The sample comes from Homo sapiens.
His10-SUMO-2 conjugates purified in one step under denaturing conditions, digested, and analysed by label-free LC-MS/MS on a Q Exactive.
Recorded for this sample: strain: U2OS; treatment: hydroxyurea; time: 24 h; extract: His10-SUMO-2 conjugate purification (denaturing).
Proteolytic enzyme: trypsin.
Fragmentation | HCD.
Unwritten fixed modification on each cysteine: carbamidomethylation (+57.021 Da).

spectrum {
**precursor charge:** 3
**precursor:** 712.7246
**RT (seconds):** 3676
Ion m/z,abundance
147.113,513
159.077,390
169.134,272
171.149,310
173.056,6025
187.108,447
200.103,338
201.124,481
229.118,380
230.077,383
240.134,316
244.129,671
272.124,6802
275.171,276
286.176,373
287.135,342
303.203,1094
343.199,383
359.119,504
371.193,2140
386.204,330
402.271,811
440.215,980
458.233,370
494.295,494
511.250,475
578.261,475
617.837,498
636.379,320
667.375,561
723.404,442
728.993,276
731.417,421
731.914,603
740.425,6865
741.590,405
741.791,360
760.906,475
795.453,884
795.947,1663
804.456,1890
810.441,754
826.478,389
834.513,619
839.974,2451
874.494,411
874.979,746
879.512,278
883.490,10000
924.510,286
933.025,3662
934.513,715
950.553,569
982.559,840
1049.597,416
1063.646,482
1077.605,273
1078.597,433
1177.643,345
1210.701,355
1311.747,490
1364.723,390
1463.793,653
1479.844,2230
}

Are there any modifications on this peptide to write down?
Yes, the following: carbamylation on the N-terminus.

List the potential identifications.
(+43.01)-EVVSAQPATFLARSPHVGVK - 99%

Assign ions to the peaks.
{"y1": 147.113, "internal SA": 159.077, "b1": 173.056, "internal VS": 187.108, "internal AQ": 200.103, "a2": 244.129, "b2": 272.124, "y3-17": 286.176, "internal SAQ": 287.135, "y3": 303.203, "a3": 343.199, "b3": 371.193, "internal VSAQ": 386.204, "y4": 402.271, "b4-18": 440.215, "b5-18": 511.250, "y6": 636.379, "y14-18(2+)": 731.417, "y14-17(2+)": 731.914, "y14(2+)": 740.425, "y15-18(2+)": 795.453, "y15-17(2+)": 795.947, "y15(2+)": 804.456, "y16(2+)": 839.974, "y17-17(2+)": 874.979, "y8": 879.512, "y17(2+)": 883.490, "y18-17(2+)": 924.510, "y18(2+)": 933.025, "y9": 950.553, "y19(2+)": 982.559, "y10": 1063.646, "y11": 1210.701, "y12": 1311.747, "y14": 1479.844}